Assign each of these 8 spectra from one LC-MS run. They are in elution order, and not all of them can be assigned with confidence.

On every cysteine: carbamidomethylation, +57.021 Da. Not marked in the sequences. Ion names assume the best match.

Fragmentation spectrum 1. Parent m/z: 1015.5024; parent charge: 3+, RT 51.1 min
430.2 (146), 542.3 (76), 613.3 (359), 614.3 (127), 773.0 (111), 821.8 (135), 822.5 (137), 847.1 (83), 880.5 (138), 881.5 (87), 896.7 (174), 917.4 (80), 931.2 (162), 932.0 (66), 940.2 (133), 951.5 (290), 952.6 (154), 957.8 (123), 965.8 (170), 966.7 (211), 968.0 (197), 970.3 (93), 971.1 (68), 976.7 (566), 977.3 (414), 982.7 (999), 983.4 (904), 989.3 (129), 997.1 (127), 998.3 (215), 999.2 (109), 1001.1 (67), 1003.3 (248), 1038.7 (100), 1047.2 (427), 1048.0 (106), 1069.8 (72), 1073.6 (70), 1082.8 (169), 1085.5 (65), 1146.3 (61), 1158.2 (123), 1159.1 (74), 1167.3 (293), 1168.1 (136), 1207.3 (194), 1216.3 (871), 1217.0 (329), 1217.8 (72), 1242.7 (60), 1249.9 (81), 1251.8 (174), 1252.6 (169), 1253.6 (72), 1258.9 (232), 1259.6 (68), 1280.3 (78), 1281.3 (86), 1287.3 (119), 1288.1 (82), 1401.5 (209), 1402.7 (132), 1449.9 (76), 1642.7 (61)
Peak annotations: 430.2 is y4; 1085.5 is y11; 1642.7 is y16; 821.8 is y16(2+); 1047.2 is y21(2+); 1082.8 is y22(2+) +A; 1216.3 is y25(2+) +PAV; 1251.8 is y26(2+) +A; 1287.3 is y27(2+) +A; 542.3 is b6; 613.3 is b7 +A; 880.5 is b10 +PAV; 951.5 is b11 +A; 847.1 is b19(2+); 896.7 is b20(2+) +V; 1073.6 is y22-H2O(2+); 1207.3 is y25-H2O(2+); 1242.7 is y26-H2O(2+); 931.2 is b21-H3PO4(2+); 1258.9 is b28-H3PO4(2+); 773.0 is y16-H3PO4(2+) or y24-H2O(3+); 966.7 is b31(3+) or y31-H2O(3+); 998.3 is y20(2+) or y21-H3PO4(2+); 982.7 is parent-H3PO4(3+); 614.3 is b7 isotope; 881.5 is b10 isotope; 952.6 is b11 isotope
ID: KAEAAAAPAVAPGPAQPGHVS[+79.9663]PTPATTSPGEK with an M+1 precursor (likely, 65%); else KAEAAAAPAVAPGPAQPGHVSPTPATTS[+79.9663]PGEK with an M+1 precursor (long shot, 15%); else KAEAAAAPAVAPGPAQPGHVSPT[+79.9663]PATTSPGEK with an M+1 precursor (long shot, 5%)
Same sequence; the site is what is uncertain.

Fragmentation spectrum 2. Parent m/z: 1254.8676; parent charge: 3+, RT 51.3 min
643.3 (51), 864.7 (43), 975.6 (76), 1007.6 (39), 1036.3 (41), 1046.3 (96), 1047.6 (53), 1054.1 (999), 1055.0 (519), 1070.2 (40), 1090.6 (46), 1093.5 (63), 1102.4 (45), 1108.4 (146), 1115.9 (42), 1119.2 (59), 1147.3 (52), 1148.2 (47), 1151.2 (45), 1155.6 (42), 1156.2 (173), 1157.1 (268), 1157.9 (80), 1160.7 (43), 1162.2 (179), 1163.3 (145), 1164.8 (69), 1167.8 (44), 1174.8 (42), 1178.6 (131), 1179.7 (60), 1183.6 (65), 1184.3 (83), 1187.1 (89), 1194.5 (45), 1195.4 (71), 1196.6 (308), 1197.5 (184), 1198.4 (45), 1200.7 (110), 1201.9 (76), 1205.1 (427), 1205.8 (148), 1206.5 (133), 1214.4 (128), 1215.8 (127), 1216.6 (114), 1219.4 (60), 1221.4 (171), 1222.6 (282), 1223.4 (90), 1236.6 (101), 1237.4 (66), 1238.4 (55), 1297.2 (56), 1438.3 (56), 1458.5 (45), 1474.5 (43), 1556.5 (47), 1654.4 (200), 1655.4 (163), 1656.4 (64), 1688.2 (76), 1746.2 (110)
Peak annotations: 643.3 is y7; 1046.3 is y12; 1214.4 is y14 +PA; 1054.1 is y23(2+); 1162.2 is y25(2+) +SE; 1195.4 is b12; 1438.3 is b15 +ATA; 1654.4 is b17 +SE; 1556.5 is b17-H3PO4; 1221.4 is parent-H3PO4(3+); 1655.4 is b17 isotope
ID: EGAEPGGS[+79.9663]EGDEATASEPPDAQGAQQPAASSASASAAAPR with an M+2 precursor (toss-up, 50%)

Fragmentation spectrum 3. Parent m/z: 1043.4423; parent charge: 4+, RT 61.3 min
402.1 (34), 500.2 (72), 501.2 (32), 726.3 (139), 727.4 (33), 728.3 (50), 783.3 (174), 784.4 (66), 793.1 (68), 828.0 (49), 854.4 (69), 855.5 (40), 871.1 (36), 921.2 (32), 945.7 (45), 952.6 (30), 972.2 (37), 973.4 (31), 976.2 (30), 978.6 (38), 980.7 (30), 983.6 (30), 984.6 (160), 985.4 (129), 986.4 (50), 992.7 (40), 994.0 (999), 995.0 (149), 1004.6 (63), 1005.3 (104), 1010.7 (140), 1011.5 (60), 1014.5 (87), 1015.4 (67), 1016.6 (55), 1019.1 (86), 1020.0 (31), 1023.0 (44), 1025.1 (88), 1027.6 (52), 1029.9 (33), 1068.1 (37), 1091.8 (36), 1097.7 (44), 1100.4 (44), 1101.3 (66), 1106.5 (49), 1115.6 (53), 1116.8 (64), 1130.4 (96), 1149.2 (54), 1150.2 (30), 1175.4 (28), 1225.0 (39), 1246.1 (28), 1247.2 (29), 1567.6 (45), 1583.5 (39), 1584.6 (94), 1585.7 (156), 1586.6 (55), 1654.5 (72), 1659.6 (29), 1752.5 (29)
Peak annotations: 1025.1 is y27(3+); 1014.5 is b19(2+); 1100.4 is y9-H2O; 1659.6 is y14-H2O; 1005.3 is b19-H2O(2+); 1585.7 is a15; 1019.1 is y27-H2O(3+) or y27-NH3(3+); 1584.6 is y28-NH3(2+) or y28-H2O(2+)
ID: LPDEFLSSPLEPGACNGSRSSYEGDEEEEM[+15.9949]DHQEEGK (toss-up, 60%)

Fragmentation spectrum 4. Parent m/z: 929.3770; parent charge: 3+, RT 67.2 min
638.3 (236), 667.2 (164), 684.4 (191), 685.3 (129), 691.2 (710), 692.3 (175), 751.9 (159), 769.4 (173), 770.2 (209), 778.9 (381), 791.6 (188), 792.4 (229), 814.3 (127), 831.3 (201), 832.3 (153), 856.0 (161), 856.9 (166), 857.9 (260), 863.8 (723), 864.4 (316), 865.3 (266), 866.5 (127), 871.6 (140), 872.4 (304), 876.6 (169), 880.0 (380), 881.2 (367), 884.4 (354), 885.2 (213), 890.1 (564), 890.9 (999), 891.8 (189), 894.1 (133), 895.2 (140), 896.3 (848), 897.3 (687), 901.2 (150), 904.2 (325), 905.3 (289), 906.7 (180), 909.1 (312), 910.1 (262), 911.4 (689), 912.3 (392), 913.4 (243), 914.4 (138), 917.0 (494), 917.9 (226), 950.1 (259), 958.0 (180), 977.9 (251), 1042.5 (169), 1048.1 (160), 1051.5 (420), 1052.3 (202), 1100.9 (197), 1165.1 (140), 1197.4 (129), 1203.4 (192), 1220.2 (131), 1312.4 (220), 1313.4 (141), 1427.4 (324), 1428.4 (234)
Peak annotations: 691.2 is y7; 792.4 is y8 +T; 856.0 is y16(2+); 977.9 is y18(2+) +ED; 1051.5 is y19(2+) +F; 1100.9 is y20(2+) +V; 1165.1 is y21(2+) +Q; 684.4 is b6; 831.3 is b7 +F; 1203.4 is b11; 884.4 is b15(2+); 1048.1 is b18(2+) +PET; 1197.4 is b21(2+) +PDS; 864.4 is y17-H3PO4(2+); 814.3 is b7-NH3; 751.9 is b14-H3PO4(2+); 896.3 is parent-H3PO4(3+); 692.3 is y7 isotope
ID: QSQIQVFEDGADT[+79.9663]TS[+79.9663]PETPDSSASK with an M+1 precursor (toss-up, 55%); else QSQIQVFEDGADTT[+79.9663]S[+79.9663]PETPDSSASK with an M+1 precursor (long shot, 20%); else QSQIQVFEDGADTTS[+79.9663]PET[+79.9663]PDSSASK with an M+1 precursor (long shot, 5%)
Same sequence; the site is what is uncertain.

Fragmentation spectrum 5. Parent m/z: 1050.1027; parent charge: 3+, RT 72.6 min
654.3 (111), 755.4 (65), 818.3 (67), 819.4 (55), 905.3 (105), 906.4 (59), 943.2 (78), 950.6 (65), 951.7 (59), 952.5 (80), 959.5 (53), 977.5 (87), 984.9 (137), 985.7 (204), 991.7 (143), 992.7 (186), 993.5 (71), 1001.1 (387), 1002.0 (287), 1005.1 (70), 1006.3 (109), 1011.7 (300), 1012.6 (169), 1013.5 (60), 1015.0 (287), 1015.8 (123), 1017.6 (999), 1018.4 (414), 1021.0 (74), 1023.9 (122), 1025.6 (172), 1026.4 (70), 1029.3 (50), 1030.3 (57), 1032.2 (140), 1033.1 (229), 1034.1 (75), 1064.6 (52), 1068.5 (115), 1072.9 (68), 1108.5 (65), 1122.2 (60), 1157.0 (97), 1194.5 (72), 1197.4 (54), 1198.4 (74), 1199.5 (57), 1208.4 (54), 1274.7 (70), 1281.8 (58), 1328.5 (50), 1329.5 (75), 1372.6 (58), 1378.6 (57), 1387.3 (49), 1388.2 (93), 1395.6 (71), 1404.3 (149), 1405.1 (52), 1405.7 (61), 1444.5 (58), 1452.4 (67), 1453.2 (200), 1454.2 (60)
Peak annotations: 818.3 is y7; 905.3 is y8 +S; 1068.5 is y9 +Y; 1197.4 is y10 +E; 1328.5 is y11 +M; 977.5 is y16(2+); 1453.2 is y24(2+); 1194.5 is b10; 1395.6 is b12 +SN; 1387.3 is b23(2+); 1025.6 is b9-H3PO4; 991.7 is b17-H3PO4(2+); 1072.9 is b18-H3PO4(2+); 1452.4 is b25-H3PO4(2+); 1017.6 is parent-H3PO4(3+); 906.4 is y8 isotope; 1026.4 is b9-H3PO4 isotope
ID: LEETEVRS[+79.9663]VASNQS[+79.9663]EMEYSSLQDMPK with an M+1 precursor (toss-up, 40%); else LEET[+79.9663]EVRSVASNQS[+79.9663]EMEYSSLQDMPK with an M+1 precursor (long shot, 35%); else LEETEVRS[+79.9663]VAS[+79.9663]NQSEMEYSSLQDMPK with an M+1 precursor (long shot, 10%); else LEET[+79.9663]EVRSVAS[+79.9663]NQSEMEYSSLQDMPK with an M+1 precursor (long shot, 10%)
Same sequence; the site is what is uncertain.

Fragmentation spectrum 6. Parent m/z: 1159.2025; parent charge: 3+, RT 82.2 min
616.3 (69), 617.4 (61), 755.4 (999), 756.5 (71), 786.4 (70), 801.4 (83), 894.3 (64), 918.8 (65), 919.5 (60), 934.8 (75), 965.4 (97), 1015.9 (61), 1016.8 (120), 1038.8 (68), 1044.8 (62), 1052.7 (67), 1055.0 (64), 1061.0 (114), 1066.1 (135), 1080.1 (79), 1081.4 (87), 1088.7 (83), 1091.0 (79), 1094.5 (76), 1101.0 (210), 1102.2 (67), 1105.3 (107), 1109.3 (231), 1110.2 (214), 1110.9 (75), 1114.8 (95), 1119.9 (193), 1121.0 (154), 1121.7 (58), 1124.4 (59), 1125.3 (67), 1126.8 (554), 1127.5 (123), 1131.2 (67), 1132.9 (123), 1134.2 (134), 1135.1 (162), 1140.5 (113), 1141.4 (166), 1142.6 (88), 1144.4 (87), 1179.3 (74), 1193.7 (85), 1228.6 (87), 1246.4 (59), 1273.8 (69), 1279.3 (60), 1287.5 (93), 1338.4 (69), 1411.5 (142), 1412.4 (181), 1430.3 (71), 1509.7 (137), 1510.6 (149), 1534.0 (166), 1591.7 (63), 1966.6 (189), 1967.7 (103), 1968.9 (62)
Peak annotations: 616.3 is y6; 1131.2 is y11; 1228.6 is y12 +P; 1412.4 is y14 +PS; 1509.7 is y15 +P; 755.4 is y15(2+); 1193.7 is y24(2+); 1287.5 is y26(2+) +ST; 1411.5 is y28(2+) +FT; 1061.0 is y32(3+); 1966.6 is b19; 1081.4 is b21(2+) +PP; 934.8 is b19-H3PO4(2+); 1273.8 is b26-H3PO4(2+); 1126.8 is parent-H3PO4(3+); 1510.6 is y15 isotope; 1967.7 is b19 isotope
ID: S[+79.9663]QDGGEFTSTGLALASHQVPPSPLVSTN[+0.9840]GPGEEK (toss-up, 50%)

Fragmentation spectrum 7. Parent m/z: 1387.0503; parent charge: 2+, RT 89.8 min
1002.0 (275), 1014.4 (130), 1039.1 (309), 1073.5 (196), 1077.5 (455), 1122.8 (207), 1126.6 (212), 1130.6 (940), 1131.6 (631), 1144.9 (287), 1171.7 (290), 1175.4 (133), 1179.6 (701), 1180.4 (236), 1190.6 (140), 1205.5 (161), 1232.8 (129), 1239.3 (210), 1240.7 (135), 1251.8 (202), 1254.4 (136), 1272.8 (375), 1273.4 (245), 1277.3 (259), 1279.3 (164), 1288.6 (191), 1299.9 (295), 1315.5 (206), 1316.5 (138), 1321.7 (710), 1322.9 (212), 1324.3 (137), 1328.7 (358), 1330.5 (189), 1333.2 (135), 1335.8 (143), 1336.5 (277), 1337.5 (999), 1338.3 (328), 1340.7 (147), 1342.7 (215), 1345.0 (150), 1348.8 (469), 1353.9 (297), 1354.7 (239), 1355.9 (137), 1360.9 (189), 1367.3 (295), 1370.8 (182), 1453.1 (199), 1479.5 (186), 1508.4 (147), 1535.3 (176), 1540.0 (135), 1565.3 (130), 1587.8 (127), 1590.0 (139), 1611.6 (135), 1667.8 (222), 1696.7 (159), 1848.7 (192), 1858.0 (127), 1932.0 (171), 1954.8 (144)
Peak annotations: 1077.5 is y9; 1190.6 is y10 +L; 1277.3 is y11 +S; 1848.7 is y16; 1272.8 is y21(2+); 1367.3 is b11; 1696.7 is b14 +Q[+0.9840]SL; 1179.6 is y20(2+) or y11-H3PO4
ID: DLWPM[+15.9949]VS[+79.9663]PEDTQ[+0.9840]SLSFSEES[+79.9663]PSK (toss-up, 45%); else DLWPM[+15.9949]VS[+79.9663]PEDTQSLSFSEES[+79.9663]PSK with an M+1 precursor (long shot, 5%)
The 1 Da shift has two readings: isotope or deamidation.

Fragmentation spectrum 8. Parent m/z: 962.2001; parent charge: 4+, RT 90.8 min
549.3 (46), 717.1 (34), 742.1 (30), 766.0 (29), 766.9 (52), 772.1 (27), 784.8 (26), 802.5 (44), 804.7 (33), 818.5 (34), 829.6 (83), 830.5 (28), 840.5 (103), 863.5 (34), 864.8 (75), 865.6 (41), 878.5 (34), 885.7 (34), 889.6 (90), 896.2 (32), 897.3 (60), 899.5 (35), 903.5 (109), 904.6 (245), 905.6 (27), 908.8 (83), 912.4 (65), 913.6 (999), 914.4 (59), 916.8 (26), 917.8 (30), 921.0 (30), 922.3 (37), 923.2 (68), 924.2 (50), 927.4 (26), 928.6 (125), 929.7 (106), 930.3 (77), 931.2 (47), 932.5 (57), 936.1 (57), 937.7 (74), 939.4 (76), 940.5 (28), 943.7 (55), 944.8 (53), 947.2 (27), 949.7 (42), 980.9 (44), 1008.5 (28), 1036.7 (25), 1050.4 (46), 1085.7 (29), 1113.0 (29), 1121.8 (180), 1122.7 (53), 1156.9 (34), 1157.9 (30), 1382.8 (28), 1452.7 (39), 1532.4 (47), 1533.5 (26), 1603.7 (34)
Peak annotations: 549.3 is y4; 829.6 is y16(2+); 908.8 is y18(2+) +SA; 1121.8 is y22(2+); 1603.7 is b16; 930.3 is b9-H2O; 931.2 is b9-H2O isotope
ID: LAS[+79.9663]PS[+79.9663]GSTSSGLEVVAPEVTSAPVSGPGILDDSATICR with an M+1 precursor (long shot, 15%); else LAS[+79.9663]PSGS[+79.9663]TSSGLEVVAPEVTSAPVSGPGILDDSATICR with an M+1 precursor (long shot, 10%); else LAS[+79.9663]PSGSTS[+79.9663]SGLEVVAPEVTSAPVSGPGILDDSATICR with an M+1 precursor (long shot, 5%); else LAS[+79.9663]PSGSTSS[+79.9663]GLEVVAPEVTSAPVSGPGILDDSATICR with an M+1 precursor (long shot, 5%)
Same sequence; the site is what is uncertain.

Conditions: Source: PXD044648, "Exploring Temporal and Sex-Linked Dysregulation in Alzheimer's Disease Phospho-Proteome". Source organism: Mus musculus. Recorded for this sample: material: hippocampus; time: 9 months of age; extract: TiO2-enriched phosphopeptides. Peptides were produced with trypsin as the protease. Instrument: LTQ Orbitrap Elite; fragmentation: CID. Fragments were measured at unit resolution, so match them within 0.5 m/z.